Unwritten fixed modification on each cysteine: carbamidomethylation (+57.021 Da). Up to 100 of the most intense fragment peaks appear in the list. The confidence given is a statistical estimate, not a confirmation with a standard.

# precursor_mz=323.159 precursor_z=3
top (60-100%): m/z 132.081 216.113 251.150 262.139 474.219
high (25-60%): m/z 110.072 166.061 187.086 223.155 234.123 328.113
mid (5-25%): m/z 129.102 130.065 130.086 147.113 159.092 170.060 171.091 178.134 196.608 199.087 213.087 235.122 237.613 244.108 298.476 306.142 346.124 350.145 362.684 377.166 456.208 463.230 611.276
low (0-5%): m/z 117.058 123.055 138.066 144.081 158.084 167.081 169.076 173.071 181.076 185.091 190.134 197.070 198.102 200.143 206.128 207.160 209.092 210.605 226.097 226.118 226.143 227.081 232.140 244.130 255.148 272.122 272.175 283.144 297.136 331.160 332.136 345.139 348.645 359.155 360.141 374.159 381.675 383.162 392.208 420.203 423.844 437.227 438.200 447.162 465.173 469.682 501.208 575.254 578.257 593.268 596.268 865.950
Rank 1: GWLHPN[+0.9840]DK
Probability correct: 99%
Not ruled out: none
Mods: deamidation on N6; Elemental formula: C44H62N12O13; Calculated mass: 966.4559 Da; From protein: SHC-transforming protein 1 (SHC1, P29353); Residues whose order the peaks leave open: G1-W2
Peak assignments: 110.072 H immonium; 129.102 y1-H2O; 130.086 y1-NH3; 147.113 y1; 159.092 W immonium; 185.091 internal-PN[+0.9840]-CO; 213.087 internal-PN[+0.9840]; 216.113 a2; 223.155 internal-LH-CO; 226.097 b2-H2O; 237.613 y4 2+; 244.108 b2; 244.130 y2-H2O; 251.150 internal-LH; 262.139 y2; 297.136 y5-H2O 2+; 306.142 y5 2+; 328.113 internal-PN[+0.9840]D; 350.145 internal-HPN[+0.9840]; 359.155 y3-H2O; 360.141 y3-NH3; 362.684 y6 2+; 377.166 y3; 437.227 internal-WLH; 456.208 y4-H2O; 463.230 internal-LHPN[+0.9840]; 465.173 internal-HPN[+0.9840]D; 474.219 y4; 593.268 y5-H2O; 611.276 y5

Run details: The sample was sourced from Homo sapiens. Proteins were proteolysed with trypsin. Fragmentation was done with HCD.